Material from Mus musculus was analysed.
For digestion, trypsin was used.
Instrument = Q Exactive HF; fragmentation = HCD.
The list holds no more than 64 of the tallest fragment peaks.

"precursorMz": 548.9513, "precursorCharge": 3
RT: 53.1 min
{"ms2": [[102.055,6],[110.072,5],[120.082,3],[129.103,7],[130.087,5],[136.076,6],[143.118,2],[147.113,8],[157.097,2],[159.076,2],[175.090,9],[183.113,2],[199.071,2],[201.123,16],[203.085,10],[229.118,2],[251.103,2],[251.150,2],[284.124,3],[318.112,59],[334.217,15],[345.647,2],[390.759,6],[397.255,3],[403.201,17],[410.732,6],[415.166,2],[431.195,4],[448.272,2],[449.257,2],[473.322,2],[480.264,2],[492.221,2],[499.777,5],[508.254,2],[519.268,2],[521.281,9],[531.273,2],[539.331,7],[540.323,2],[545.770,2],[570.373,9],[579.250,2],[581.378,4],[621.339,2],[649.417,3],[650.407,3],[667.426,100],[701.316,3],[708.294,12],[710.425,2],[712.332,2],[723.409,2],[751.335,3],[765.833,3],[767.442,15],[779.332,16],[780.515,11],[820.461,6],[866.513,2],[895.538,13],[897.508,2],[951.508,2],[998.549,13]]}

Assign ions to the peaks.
{"147.113": "y_1 +K", "397.255": "y_3 +HL", "581.378": "y_5 +AL", "710.425": "y_6 +E", "767.442": "y_7 +G", "866.513": "y_8 +V", "492.221": "b_4", "579.250": "b_5 +S", "708.294": "b_6 +E", "779.332": "b_7 +A", "129.103": "y_1-H2O", "130.087": "y_1-NH3", "345.647": "b_6-H2O++", "431.195": "b_8-NH3++", "751.335": "a_7", "102.055": "imm(E)", "110.072": "imm(H)", "136.076": "imm(Y)"}

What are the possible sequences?
RYGDSEAVGEALHLK (confidence 99%)

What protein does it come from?
SURP and G-patch domain-containing protein 2 (Sugp2, Q8CH09), residues 21 to 35.

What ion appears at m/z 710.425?
The peak at m/z 710.425 belongs to y_6, i.e. the last 6 residues (EALHLK), charge 1+.